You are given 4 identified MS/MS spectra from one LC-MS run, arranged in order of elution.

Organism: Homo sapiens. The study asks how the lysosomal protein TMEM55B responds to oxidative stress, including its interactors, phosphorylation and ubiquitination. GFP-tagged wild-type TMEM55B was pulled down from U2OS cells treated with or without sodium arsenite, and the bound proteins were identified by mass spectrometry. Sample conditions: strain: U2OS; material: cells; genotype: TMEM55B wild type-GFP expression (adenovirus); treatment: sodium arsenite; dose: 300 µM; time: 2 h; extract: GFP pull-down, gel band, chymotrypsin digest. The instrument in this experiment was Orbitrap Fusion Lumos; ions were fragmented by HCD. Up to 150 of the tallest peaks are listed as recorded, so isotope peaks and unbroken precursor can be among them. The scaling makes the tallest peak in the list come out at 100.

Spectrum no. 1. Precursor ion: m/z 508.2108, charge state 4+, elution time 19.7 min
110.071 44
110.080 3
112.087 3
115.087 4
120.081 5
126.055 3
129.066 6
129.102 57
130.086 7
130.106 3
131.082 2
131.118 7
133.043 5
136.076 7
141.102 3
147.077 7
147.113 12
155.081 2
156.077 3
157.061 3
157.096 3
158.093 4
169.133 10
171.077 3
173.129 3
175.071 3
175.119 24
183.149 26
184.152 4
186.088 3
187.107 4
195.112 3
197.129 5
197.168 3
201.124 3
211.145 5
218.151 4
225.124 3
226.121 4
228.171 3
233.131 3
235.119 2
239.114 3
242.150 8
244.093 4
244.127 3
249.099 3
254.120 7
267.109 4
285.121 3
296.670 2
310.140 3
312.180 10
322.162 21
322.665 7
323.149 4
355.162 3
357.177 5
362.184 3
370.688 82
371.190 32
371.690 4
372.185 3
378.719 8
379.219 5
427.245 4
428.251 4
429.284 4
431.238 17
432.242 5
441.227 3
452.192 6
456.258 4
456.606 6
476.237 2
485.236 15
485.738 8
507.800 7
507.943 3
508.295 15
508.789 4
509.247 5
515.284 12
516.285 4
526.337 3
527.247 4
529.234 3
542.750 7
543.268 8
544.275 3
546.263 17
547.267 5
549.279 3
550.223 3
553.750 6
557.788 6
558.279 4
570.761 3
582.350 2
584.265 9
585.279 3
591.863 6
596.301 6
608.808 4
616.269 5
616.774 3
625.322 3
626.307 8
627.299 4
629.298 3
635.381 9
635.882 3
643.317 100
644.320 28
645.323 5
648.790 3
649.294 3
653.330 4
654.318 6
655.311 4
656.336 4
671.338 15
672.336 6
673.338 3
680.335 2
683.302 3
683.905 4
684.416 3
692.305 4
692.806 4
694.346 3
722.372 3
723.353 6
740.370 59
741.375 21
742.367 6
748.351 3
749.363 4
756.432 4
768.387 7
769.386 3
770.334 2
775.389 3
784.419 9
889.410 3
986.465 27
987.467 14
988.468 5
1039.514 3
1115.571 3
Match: GQHEMSEM(+15.99)DGRWEEHR
How sure: probable, 85%
Alternatives: something unlisted - unlikely, 15%
Mods: oxidation on M8 | Theoretical neutral mass: 2028.8167 Da | Protein's organism: Homo sapiens | Stretches of unproven order: G1-Q2, M5-E7, G10-E13
Peak assignments: 110.071 is H immonium, 112.087 is R-NH3 immonium, 158.093 is a2, 175.119 is y1, 186.088 is b2, 312.180 is y2, 323.149 is b3, 441.227 is y3, 452.192 is b4, 476.237 is y7-H2O²⁺, 485.236 is y7²⁺, 485.738 is y7²⁺ M+1, 542.750 is y8²⁺, 616.269 is y9²⁺, 616.774 is y9²⁺ M+1

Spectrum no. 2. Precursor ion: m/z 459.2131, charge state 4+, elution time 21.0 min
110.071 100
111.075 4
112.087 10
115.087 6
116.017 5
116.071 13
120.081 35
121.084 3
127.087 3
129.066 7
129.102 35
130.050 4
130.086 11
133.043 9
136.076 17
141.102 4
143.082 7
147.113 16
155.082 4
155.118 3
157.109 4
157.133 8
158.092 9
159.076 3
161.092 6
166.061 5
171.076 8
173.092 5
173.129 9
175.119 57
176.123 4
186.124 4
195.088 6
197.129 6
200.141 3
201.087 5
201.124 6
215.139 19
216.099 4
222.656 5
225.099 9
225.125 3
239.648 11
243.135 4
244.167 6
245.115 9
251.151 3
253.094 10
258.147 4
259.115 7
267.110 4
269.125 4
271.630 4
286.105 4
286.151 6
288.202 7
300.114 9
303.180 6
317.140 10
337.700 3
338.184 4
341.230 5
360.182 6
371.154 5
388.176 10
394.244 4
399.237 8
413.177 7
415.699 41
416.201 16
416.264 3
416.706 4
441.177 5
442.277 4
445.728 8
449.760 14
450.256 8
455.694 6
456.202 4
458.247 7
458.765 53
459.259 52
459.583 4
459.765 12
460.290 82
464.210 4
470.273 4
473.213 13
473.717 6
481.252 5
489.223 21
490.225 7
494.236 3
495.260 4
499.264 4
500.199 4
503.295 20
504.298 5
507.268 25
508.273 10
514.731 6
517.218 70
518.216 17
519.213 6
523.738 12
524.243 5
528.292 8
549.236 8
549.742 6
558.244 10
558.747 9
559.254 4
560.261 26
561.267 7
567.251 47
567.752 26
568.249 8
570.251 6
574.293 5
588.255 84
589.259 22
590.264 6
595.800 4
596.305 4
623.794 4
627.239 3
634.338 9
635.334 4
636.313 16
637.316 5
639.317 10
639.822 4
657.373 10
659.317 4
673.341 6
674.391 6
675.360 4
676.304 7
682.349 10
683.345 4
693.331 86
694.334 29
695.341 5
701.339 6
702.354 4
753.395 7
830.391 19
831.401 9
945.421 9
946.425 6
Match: C(+57.02)RAEALSTDHGEGFQR
How sure: confident, 99%
Mods: carbamidomethylation on C1 | Theoretical neutral mass: 1832.8224 Da | Protein's organism: Homo sapiens | Stretches of unproven order: C1-R2, G13-F14
Peak assignments: 110.071 is H immonium, 111.075 is H immonium M+1, 112.087 is R-NH3 immonium, 120.081 is F immonium, 121.084 is F immonium M+1, 133.043 is a1, 157.109 is y1-H2O, 158.092 is y1-NH3, 159.076 is b2²⁺, 173.092 is AE-CO internal, 173.129 is LS-CO internal, 175.119 is y1, 176.123 is y1 M+1, 195.088 is HG internal, 201.087 is AE internal, 201.124 is LS internal, 225.099 is DH-CO internal, 253.094 is DH internal, 259.115 is b4²⁺, 286.151 is y2-NH3, 300.114 is b2-NH3, 303.180 is y2, 317.140 is b2, 360.182 is a3, 371.154 is b3-NH3, 388.176 is b3, 415.699 is y7²⁺, 416.201 is y7²⁺ M+1, 416.706 is y7²⁺ M+2, 464.210 is y8-H2O²⁺, 473.213 is y8²⁺, 473.717 is y8²⁺ M+1, 489.223 is a4, 490.225 is a4 M+1, 507.268 is y4, 508.273 is y4 M+1, 514.731 is y9-H2O²⁺, 517.218 is b4, 523.738 is y9²⁺, 524.243 is y9²⁺ M+1, 558.244 is y10-H2O²⁺, 558.747 is y10-H2O²⁺ M+1, 559.254 is y10-H2O²⁺ M+2, 560.261 is a5, 561.267 is a5 M+1, 567.251 is y10²⁺, 567.752 is y10²⁺ M+1, 568.249 is y10²⁺ M+2, 570.251 is b5-H2O, 588.255 is b5, 589.259 is b5 M+1, 590.264 is b5 M+2, 623.794 is y11²⁺, 636.313 is y5, 637.316 is y5 M+1, 659.317 is y12²⁺, 673.341 is a6, 676.304 is y6-NH3, 693.331 is y6, 694.334 is y6 M+1, 695.341 is y6 M+2, 701.339 is b6, 830.391 is y7, 831.401 is y7 M+1, 945.421 is y8, 946.425 is y8 M+1

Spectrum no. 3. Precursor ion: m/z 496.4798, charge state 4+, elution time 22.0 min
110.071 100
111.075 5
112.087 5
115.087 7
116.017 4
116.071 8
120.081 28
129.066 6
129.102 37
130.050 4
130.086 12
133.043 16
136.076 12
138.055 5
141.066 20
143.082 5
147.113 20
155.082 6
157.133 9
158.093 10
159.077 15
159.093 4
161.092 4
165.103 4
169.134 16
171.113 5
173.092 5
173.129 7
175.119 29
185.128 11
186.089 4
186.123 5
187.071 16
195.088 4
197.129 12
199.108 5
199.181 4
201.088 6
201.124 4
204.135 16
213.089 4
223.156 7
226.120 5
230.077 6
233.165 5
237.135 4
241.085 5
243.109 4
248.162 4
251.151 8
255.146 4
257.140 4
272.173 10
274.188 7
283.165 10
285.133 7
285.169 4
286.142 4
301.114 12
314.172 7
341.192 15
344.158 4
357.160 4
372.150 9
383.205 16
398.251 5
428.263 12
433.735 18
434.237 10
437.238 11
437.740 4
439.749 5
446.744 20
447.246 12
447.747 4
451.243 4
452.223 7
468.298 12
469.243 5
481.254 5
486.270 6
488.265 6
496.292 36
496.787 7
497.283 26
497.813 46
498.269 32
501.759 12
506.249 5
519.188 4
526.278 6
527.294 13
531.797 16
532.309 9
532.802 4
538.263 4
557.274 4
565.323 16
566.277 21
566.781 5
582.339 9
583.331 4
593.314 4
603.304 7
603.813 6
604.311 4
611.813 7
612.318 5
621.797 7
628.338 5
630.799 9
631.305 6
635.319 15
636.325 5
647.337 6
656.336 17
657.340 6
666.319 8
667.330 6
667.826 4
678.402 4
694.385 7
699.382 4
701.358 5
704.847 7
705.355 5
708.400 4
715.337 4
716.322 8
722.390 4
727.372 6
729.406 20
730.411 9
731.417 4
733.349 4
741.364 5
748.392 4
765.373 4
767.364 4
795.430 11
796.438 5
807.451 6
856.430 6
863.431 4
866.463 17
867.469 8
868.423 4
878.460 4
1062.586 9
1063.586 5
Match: ADNAM(+15.99)NQC(+57.02)PVHFIQHGK
How sure: confident, 99%
Mods: oxidation on M5 and carbamidomethylation on C8 | Theoretical neutral mass: 1981.8887 Da | Protein's organism: Homo sapiens | Stretches of unproven order: A1-D2, N6-Q7, P9-V10, I13-Q14
Peak assignments: 110.071 is H immonium, 111.075 is H immonium M+1, 120.081 is F immonium, 129.102 is y1-H2O, 130.086 is y1-NH3, 133.043 is C(cam) immonium, 147.113 is y1, 159.077 is a2, 186.123 is y2-H2O, 187.071 is b2, 204.135 is y2, 301.114 is b3, 341.192 is y3, 344.158 is a4, 357.160 is C(+57.02)PV internal, 372.150 is b4, 433.735 is y7²⁺, 434.237 is y7²⁺ M+1, 451.243 is y4-H2O, 452.223 is y4-NH3, 481.254 is PVHF internal, 497.283 is VHFI internal, 519.188 is b5, 526.278 is HFIQ internal, 531.797 is y9²⁺, 582.339 is y5, 603.304 is y10-NH3²⁺, 611.813 is y10²⁺, 612.318 is y10²⁺ M+1, 729.406 is y6, 730.411 is y6 M+1, 731.417 is y6 M+2, 866.463 is y7, 867.469 is y7 M+1, 1062.586 is y9, 1063.586 is y9 M+1

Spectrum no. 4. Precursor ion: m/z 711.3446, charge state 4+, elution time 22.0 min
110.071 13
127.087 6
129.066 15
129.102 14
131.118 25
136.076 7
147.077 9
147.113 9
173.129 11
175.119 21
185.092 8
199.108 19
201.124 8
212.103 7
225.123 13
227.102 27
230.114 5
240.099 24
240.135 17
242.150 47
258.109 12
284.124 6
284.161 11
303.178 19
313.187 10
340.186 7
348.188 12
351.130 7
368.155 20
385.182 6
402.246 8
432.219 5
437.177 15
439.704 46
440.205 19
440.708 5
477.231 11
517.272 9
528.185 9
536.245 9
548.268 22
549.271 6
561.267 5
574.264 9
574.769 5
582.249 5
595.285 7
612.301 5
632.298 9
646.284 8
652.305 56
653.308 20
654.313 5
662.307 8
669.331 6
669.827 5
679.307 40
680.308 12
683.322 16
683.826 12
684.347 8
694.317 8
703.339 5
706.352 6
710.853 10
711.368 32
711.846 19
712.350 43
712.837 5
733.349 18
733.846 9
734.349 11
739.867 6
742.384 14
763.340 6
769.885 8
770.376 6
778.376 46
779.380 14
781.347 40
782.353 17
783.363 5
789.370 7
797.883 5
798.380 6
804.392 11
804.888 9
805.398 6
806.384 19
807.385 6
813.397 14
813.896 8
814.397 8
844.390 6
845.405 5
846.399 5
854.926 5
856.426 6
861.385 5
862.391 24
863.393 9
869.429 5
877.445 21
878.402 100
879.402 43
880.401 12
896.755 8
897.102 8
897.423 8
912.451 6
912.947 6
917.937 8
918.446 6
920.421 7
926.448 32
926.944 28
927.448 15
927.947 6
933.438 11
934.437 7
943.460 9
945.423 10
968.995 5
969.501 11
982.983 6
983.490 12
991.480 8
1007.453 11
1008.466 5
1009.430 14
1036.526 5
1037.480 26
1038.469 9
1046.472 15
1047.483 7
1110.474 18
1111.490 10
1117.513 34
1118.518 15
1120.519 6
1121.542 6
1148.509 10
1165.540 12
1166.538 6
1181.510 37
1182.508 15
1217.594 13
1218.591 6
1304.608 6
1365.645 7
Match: GSLQTPQNRPHGHQSPELPEGYEQR
How sure: probable, 90%
Mods: none | Theoretical neutral mass: 2841.3543 Da | Protein's organism: Homo sapiens | Stretches of unproven order: G1-Q14
Peak assignments: 110.071 is H immonium, 136.076 is Y immonium, 175.119 is y1, 240.135 is b3-H2O, 284.124 is PEG internal, 303.178 is y2, 340.186 is PEL internal, 432.219 is y3, 439.704 is y7²⁺, 440.205 is y7²⁺ M+1, 440.708 is y7²⁺ M+2, 595.285 is y4, 652.305 is y5, 653.308 is y5 M+1, 654.313 is y5 M+2, 763.340 is y6-H2O, 769.885 is b14²⁺, 781.347 is y6, 782.353 is y6 M+1, 783.363 is y6 M+2, 804.392 is b22³⁺, 813.397 is b15²⁺, 813.896 is b15²⁺ M+1, 814.397 is b15²⁺ M+2, 861.385 is y7-NH3, 878.402 is y7, 879.402 is y7 M+1, 880.401 is y7 M+2, 917.937 is b17-NH3²⁺, 918.446 is b17-NH3²⁺ M+1, 926.448 is b17²⁺, 926.944 is b17²⁺ M+1, 927.448 is b17²⁺ M+2, 927.947 is b17²⁺ M+3, 982.983 is b18²⁺, 983.490 is b18²⁺ M+1, 991.480 is y8, 1120.519 is y9, 1217.594 is y10, 1218.591 is y10 M+1, 1304.608 is y11